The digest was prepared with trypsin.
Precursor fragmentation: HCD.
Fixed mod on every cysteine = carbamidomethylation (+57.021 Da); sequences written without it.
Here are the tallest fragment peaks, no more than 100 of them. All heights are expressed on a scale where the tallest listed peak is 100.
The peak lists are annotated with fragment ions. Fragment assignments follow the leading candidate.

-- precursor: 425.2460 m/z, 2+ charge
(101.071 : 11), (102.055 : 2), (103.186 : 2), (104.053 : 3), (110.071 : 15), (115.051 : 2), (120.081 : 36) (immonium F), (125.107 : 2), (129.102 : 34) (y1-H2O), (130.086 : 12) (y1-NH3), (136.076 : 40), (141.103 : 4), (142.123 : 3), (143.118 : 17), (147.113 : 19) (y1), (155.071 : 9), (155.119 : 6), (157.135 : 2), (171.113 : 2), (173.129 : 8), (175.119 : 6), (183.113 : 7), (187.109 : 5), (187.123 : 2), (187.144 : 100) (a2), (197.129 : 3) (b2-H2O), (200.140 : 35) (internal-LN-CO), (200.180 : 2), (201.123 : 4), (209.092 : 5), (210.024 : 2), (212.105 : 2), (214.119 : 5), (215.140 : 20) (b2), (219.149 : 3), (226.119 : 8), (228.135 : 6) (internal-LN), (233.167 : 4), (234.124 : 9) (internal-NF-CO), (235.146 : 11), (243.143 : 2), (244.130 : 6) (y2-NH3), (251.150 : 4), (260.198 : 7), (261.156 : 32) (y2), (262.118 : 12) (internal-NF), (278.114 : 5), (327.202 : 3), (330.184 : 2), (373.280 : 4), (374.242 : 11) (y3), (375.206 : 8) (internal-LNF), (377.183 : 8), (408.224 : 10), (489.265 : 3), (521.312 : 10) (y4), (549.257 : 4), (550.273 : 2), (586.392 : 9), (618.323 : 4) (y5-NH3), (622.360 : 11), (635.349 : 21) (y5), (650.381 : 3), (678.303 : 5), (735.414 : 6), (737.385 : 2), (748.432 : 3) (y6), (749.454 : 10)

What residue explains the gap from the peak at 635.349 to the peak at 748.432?
Difference 113.083, in line with leucine or isoleucine (L/I) (residue mass 113.084).

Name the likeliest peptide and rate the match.
TLNFLNK
Probability: 95%

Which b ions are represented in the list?
b2.

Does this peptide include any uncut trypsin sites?
Zero.

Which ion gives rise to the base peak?
For m/z 187.144, the assignment is a2: the first 2 residues (TL), charge 1+, minus CO.